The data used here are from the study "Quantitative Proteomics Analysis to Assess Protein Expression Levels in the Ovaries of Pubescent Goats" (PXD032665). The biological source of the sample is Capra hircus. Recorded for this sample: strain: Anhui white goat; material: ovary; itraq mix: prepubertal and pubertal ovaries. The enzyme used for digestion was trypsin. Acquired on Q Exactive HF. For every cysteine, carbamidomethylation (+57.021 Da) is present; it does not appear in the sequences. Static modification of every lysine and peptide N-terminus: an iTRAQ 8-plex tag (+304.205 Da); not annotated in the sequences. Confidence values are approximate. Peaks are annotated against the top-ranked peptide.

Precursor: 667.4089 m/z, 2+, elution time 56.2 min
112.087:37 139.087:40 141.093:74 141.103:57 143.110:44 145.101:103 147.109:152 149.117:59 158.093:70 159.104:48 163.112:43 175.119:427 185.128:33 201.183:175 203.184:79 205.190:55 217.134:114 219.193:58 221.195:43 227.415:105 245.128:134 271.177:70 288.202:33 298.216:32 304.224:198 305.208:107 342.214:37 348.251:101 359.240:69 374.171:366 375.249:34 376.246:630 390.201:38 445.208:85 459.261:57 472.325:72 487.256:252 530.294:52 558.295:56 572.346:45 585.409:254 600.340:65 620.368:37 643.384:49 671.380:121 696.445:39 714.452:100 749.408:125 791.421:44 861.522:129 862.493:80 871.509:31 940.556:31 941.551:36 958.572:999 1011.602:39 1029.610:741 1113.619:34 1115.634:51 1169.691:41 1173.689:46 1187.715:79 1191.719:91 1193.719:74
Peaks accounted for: y8 (958.572), b1 (376.246), y1 (175.119), PFE internal (374.171), y5 (585.409), PFEL internal (487.256), PF internal (245.128), y7 (861.522), b4 (749.408), PFELLA internal (671.380), PF-CO internal (217.134), a1 (348.251), y6 (714.452), b5 (862.493), y4 (472.325), y2-NH3 (271.177), y1-NH3 (158.093), y3 (359.240), PFELL internal (600.340), y6-H2O (696.445), FEL internal (390.201), y3-NH3 (342.214), imm. R-NH3 (112.087), b3 (620.368), y8-NH3 (941.551), y2 (288.202), LA internal (185.128), y8-H2O (940.556)
Best match: APFELLALR (confidence 99%)
Calculated monoisotopic mass: 1332.8072 Da; Mass error: -3.0 ppm; Explained intensity: 59%; Backbone bonds with an ion: 8 of 8; Precursor neutral mass: 1332.803 Da